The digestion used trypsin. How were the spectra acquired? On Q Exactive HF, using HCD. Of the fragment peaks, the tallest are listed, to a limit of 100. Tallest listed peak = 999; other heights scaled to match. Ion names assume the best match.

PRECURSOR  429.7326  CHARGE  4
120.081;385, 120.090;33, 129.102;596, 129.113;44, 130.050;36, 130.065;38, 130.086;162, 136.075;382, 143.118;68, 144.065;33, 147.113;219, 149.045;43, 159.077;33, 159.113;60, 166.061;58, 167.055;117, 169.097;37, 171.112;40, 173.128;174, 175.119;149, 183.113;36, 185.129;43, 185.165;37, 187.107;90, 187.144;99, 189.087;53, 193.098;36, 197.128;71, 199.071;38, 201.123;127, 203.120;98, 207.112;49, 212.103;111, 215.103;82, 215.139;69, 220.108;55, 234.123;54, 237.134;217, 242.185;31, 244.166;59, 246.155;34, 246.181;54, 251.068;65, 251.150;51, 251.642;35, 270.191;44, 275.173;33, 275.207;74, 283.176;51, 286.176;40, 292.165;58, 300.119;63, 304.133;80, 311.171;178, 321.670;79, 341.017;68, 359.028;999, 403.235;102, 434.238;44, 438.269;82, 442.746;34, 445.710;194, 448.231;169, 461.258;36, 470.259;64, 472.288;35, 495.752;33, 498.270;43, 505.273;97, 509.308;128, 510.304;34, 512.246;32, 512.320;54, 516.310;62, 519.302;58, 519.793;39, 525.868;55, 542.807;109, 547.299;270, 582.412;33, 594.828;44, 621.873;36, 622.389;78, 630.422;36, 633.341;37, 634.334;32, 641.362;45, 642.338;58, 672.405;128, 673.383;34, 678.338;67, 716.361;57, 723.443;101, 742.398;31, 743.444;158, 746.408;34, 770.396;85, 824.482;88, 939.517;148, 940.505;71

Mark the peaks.
mz,ion
147.11,y1 +K
275.21,y2 +K
438.27,y3 +Y
509.31,y4 +A
622.39,y5 +L
723.44,y6 +T
824.48,y7 +T
939.52,y8 +D
470.26,y8²⁺
519.79,y9²⁺ +V
237.13,b2 +VH
448.23,b4 +PN
547.30,b5 +V
678.34,b6 +M
129.10,y1-H2O
130.09,y1-NH3
461.26,y8-H2O²⁺
519.30,a5
286.18,int. TLA
311.17,int. PNV
136.08,Imm-Y

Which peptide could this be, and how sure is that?
VHPNVMVDTTLAYKK 0.99

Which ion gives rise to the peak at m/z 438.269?
Ion: y3. m/z: 438.269. Corresponds to the last 3 residues (YKK), charge 1+.

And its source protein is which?
Annexin (pdam_00017851, A0A3M6TRE8, Pocillopora damicornis), residues 706 to 720 (shared; other genes: 1).